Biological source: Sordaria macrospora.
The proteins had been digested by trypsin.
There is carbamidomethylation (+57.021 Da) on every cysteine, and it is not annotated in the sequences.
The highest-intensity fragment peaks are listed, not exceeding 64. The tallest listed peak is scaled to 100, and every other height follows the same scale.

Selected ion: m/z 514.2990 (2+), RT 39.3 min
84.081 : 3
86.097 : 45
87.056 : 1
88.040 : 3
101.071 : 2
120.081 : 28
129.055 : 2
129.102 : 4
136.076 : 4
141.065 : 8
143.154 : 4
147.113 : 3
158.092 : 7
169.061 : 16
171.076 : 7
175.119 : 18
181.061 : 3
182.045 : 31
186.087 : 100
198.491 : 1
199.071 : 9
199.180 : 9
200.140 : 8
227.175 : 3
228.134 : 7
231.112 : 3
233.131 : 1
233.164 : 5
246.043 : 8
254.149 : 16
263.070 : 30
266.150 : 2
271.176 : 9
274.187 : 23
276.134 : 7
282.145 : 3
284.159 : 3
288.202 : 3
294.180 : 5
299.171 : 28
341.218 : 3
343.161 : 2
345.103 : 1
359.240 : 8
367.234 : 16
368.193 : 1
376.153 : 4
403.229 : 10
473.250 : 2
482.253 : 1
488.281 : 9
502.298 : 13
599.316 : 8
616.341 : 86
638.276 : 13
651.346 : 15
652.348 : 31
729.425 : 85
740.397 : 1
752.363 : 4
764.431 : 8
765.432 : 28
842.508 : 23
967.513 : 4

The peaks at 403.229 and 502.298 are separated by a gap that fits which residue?
The spacing of 99.069 matches valine (V), whose residue mass is 99.068.

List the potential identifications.
ANIINVEVR (near certain, 99%)

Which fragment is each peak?
86.097: imm L/I, 87.056: imm N, 158.092: a2, 169.061: b2-NH3, 175.119: y1, 186.087: b2, 199.180: internal II-CO, 200.140: internal NI-CO, 227.175: internal II, 228.134: internal NI, 271.176: a3, 274.187: y2, 282.145: b3-NH3, 299.171: b3, 341.218: internal NII, 343.161: internal NVE, 403.229: y3, 502.298: y4, 599.316: y5-NH3, 616.341: y5, 729.425: y6, 842.508: y7
Probably co-isolated: DM(ox)IYEALR (2+), giving 263.070: b2, 288.202: y2, 359.240: y3, 376.153: b3, 488.281: y4, 651.346: y5, 764.431: y6